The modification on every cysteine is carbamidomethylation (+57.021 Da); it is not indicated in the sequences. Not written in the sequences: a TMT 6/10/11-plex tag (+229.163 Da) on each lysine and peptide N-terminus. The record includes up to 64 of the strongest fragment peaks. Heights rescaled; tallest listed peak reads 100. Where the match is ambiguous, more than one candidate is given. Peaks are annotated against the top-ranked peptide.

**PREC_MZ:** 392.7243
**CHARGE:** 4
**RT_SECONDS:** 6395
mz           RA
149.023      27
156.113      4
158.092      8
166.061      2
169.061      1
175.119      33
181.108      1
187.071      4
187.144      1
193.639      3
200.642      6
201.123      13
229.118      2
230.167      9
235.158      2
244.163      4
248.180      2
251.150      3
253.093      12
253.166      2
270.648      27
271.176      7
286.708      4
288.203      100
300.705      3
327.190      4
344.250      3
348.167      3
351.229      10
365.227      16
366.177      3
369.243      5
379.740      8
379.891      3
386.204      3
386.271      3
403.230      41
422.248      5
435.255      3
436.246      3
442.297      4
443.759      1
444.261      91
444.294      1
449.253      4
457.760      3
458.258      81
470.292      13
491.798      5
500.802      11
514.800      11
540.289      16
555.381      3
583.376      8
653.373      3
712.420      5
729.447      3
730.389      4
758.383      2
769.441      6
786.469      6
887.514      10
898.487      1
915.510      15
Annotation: 175.119 (y1), 288.203 (y2), 403.230 (y3), 540.289 (y4), 270.648 (y4²⁺), 653.373 (y5), 327.190 (y5²⁺), 386.271 (b1), 193.639 (b1²⁺), 244.163 (b2²⁺), 300.705 (b3²⁺), 729.447 (b4), 365.227 (b4²⁺), 786.469 (b5), 915.510 (b6), 458.258 (b6²⁺), 514.800 (b7²⁺), 158.092 (y1-NH3), 271.176 (y2-NH3), 386.204 (y3-NH3), 470.292 (b2-NH3), 235.158 (b2-H2O²⁺), 583.376 (b3-NH3), 712.420 (b4-NH3), 769.441 (b5-NH3), 898.487 (b6-NH3), 449.253 (b6-H2O²⁺), 887.514 (a6), 169.061 (internal-EG-H2O), 187.071 (internal-EG), 201.123 (internal-DL-CO), 229.118 (internal-DL), 251.150 (internal-LH), 253.093 (internal-HD), 366.177 (internal-LHD)
Potential peptides: {"RTLEGELHDLR": "99%"}
Mods: only the fixed ones
Share of listed intensity explained: 67%
Cleavages seen: 10 of 10
Observed mass: 1566.868 Da
Residues the ladder does not order: none

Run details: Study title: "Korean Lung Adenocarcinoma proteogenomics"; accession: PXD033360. The biological source of the sample is Homo sapiens. Experimental condition: material: lung tissue; clinical group: never-smoker lung adenocarcinoma without EGFR or ALK alteration; extract: tryptic peptides, high-pH reversed-phase fraction, global proteome; fraction: 23. Cleavage enzyme: trypsin. Note that the data were acquired on Q Exactive with HCD fragmentation.